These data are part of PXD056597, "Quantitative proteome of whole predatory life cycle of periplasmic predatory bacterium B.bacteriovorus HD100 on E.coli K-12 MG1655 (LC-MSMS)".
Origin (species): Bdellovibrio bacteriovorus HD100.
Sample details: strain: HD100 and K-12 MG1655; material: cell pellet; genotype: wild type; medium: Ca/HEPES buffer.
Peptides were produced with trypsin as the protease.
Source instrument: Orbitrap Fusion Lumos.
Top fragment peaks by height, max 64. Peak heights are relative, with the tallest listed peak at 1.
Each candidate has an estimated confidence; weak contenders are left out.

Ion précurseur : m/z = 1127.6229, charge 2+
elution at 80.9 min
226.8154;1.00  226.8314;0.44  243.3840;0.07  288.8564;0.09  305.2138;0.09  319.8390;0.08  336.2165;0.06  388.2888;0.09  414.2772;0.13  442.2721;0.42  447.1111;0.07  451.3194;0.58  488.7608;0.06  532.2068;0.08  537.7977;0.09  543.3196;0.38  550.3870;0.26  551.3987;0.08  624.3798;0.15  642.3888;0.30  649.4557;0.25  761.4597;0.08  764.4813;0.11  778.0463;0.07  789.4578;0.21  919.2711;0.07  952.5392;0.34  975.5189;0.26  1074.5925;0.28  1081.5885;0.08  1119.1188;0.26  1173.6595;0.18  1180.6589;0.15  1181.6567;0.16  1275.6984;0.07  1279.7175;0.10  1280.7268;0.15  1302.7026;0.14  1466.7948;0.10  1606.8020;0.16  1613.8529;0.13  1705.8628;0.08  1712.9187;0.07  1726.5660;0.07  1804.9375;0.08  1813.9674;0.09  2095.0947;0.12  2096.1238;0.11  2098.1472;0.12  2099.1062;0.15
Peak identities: 305.2138 [intact tag], 414.2772 [a1], 442.2721 [b1], 451.3194 [y1], 537.7977 [b7 2+], 543.3196 [b2], 550.3870 [y2], 624.3798 [b3-H2O], 642.3888 [b3], 649.4557 [y3], 761.4597 [a4], 764.4813 [y4], 789.4578 [b4], 952.5392 [y6], 975.5189 [b6], 1074.5925 [b7], 1081.5885 [y7], 1119.1188 [precursor-NH3 2+], 1173.6595 [b8], 1180.6589 [y8], 1181.6567 [y8 13C], 1279.7175 [y9], 1280.7268 [y9 13C], 1302.7026 [b9]
Best match: [+304.2071]-HTVFGEVVEGMDVVK[+304.2071] (firm)
Modifications: a TMTpro tag on the N-terminus and a TMTpro tag on K15 | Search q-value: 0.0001 | Organism: Bdellovibrio bacteriovorus | Neutral mass: 2253.231 Da